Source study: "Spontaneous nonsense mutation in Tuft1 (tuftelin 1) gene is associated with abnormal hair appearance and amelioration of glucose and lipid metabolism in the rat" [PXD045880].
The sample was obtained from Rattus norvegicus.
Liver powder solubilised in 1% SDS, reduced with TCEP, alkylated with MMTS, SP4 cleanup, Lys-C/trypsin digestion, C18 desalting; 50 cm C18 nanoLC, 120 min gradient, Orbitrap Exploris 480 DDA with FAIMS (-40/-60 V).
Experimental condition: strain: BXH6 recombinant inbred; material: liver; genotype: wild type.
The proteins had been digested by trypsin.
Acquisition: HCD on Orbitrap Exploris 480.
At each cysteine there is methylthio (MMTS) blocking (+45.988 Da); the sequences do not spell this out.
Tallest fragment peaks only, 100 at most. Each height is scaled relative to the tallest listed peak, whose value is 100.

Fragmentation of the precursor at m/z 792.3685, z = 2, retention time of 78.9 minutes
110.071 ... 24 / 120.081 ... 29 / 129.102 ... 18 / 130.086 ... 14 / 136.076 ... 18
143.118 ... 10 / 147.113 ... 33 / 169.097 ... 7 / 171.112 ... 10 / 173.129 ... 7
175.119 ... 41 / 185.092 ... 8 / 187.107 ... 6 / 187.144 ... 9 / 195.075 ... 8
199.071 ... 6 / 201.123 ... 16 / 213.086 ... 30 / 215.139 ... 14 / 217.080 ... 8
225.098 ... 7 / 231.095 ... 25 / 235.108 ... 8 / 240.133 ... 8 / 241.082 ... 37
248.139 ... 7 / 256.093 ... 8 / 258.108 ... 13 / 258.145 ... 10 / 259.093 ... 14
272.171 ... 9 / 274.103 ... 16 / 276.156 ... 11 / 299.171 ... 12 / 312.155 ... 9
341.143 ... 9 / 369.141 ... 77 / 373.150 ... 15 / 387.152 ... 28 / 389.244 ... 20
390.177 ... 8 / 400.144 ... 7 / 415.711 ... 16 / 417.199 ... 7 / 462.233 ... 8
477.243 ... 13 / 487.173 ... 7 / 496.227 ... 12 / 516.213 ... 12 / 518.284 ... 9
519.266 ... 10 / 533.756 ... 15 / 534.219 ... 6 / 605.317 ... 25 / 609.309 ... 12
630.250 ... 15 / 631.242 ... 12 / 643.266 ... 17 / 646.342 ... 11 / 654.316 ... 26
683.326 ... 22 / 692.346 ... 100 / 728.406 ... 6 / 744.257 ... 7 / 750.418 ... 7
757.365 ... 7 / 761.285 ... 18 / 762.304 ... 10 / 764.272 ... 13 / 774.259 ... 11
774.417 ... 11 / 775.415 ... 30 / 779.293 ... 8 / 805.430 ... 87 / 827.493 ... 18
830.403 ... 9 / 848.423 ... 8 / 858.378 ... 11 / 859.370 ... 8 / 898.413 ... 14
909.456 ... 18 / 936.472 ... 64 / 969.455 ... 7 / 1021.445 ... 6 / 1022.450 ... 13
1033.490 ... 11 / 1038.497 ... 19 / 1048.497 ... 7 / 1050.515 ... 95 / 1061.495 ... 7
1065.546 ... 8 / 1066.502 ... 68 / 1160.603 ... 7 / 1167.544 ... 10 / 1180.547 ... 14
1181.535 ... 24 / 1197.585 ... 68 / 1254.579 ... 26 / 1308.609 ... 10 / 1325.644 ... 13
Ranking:
* EEQFNMLSSELEK, near certain, 99%
Modified residues: none; Bonds covered: 11 of 12; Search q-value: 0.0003
Ion assignments: 692.346 is y6 | 1050.515 is y9 | 805.430 is y7 | 369.141 is b3-18 | 1197.585 is y10 | 936.472 is y8 | 241.082 is b2-18 | 147.113 is y1 | 120.081 is imm(F) | 387.152 is b3 | 654.316 is y11-18^2 | 605.317 is y5 | 231.095 is a2 | 389.244 is y3 | 129.102 is y1-18 | 761.285 is b6-18 | 201.123 is internal-LS | 630.250 is b5-18 | 130.086 is y1-17 | 259.093 is b2 | 1180.547 is y10-17 | 258.108 is internal-EQ | 1325.644 is y11 | 516.213 is b4-18 | 631.242 is b5-17 | 1033.490 is y9-17 | 276.156 is y2 | 258.145 is y2-18 | 1308.609 is y11-17 | 518.284 is y4 | 390.177 is internal-QFN | 217.080 is internal-SE | 417.199 is internal-LSSE | 173.129 is internal-LS-28 | 534.219 is b4 | 199.071 is internal-SE-18
Apparently also in the isolation window: DGTMDPAGTCTTLTR (2+, m/z 793.34): 175.119 is y1 | 274.103 is b3 | 898.413 is y8 | 969.455 is y9 | 1066.502 is y10 | 1181.535 is y11